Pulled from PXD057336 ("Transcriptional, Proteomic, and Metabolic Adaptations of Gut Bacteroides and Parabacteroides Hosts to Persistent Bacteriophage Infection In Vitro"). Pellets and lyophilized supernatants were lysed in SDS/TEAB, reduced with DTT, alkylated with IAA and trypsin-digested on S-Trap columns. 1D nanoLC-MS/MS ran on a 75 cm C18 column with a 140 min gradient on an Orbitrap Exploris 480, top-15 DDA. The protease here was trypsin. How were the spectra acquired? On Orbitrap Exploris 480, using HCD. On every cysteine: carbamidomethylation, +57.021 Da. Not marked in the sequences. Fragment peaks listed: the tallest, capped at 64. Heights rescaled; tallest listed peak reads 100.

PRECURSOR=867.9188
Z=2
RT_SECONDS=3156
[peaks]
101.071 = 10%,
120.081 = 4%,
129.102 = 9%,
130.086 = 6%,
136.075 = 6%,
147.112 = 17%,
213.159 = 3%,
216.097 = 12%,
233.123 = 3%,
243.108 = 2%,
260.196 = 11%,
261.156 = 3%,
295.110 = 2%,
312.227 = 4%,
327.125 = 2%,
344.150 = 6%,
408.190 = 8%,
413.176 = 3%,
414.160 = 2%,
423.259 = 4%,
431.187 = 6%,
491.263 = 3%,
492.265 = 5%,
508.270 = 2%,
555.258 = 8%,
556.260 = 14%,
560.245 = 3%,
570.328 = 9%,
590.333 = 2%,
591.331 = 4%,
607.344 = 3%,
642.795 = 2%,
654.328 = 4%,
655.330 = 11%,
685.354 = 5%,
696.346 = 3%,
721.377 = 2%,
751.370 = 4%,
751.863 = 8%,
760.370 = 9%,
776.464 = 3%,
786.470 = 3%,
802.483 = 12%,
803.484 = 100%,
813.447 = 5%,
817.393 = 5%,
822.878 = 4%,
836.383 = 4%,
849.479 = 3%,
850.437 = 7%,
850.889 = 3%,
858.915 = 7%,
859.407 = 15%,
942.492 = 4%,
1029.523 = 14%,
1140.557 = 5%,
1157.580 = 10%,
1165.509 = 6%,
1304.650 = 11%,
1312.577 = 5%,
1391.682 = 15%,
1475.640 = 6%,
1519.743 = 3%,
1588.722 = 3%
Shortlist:
1) TNQSFQSEKDFYIK [0.99]
PTMs: none | Calculated mass: 1733.8261 Da | Matched intensity: 52% | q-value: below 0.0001 | Neutral mass: 1733.823 Da
Peaks accounted for:
m/z 147.11: y1
m/z 1391.68: y11
m/z 859.41: precursor-NH3^2
m/z 1029.52: y8
m/z 216.10: b2
m/z 260.20: y2
m/z 1304.65: y10
m/z 1157.58: y9
m/z 101.07: Imm-Q
m/z 760.37: y12^2
m/z 129.10: y1-H2O
m/z 570.33: y4
m/z 751.86: y12-NH3^2
m/z 858.92: precursor-H2O^2
m/z 136.08: Imm-Y
m/z 1475.64: b12
m/z 1165.51: b10
m/z 130.09: y1-NH3
m/z 431.19: b4
m/z 1312.58: b11
m/z 685.35: y5
m/z 1140.56: y9-NH3
m/z 813.45: y6
m/z 817.39: y13^2
m/z 423.26: y3
m/z 751.37: y12-H2O^2
m/z 120.08: Imm-F
m/z 942.49: y7
m/z 413.18: b4-H2O
m/z 1588.72: b13
m/z 696.35: y11^2
m/z 1519.74: y12
m/z 560.25: b5-H2O
m/z 243.11: int(NQ)
m/z 414.16: b4-NH3
m/z 327.13: b3-NH3